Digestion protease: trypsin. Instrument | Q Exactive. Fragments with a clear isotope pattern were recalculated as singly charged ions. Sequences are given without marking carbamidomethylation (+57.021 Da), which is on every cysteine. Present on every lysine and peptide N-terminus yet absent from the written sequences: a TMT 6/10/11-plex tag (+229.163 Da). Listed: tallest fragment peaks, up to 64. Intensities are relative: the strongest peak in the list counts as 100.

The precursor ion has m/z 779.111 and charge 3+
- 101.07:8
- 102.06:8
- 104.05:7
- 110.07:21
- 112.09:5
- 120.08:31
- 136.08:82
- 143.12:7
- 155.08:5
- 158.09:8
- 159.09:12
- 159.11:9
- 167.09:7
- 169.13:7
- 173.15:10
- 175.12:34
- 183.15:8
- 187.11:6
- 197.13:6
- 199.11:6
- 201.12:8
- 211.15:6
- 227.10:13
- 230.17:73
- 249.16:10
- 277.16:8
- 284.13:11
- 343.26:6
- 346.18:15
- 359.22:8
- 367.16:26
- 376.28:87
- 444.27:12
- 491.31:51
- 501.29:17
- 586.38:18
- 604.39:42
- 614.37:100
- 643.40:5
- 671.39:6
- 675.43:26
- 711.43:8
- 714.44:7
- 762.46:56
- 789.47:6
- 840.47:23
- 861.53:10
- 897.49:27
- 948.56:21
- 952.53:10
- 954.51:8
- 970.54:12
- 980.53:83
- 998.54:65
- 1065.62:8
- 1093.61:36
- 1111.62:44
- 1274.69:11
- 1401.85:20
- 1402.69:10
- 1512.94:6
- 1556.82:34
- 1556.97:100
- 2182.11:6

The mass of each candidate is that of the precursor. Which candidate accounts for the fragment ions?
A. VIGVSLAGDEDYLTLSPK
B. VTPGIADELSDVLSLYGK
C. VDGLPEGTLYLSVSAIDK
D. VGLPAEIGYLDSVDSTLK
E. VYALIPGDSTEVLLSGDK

Answer: C (VDGLPEGTLYLSVSAIDK).

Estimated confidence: high
What each peak is: 376.28 -> y1+, 491.31 -> y2+, 604.39 -> y3+, 675.43 -> y4+, 762.46 -> y5+, 861.53 -> y6+, 948.56 -> y7+, 444.27 -> b2+, 501.29 -> b3+, 614.37 -> b4+, 711.43 -> b5+, 840.47 -> b6+, 897.49 -> b7+, 998.54 -> b8+, 1111.62 -> b9+, 1274.69 -> b10+, 586.38 -> y3-H2O+, 980.53 -> b8-H2O+, 1093.61 -> b9-H2O+, 970.54 -> a8+, 159.11 -> int. SV-CO, 183.15 -> int. LP-CO, 187.11 -> int. SV, 199.11 -> int. PE-CO, 201.12 -> int. LS, 211.15 -> int. LP, 227.10 -> int. PE, 249.16 -> int. LY-CO, 277.16 -> int. LY, 284.13 -> int. PEG, 102.06 -> imm E, 136.08 -> imm Y, 230.17 -> cleaved tag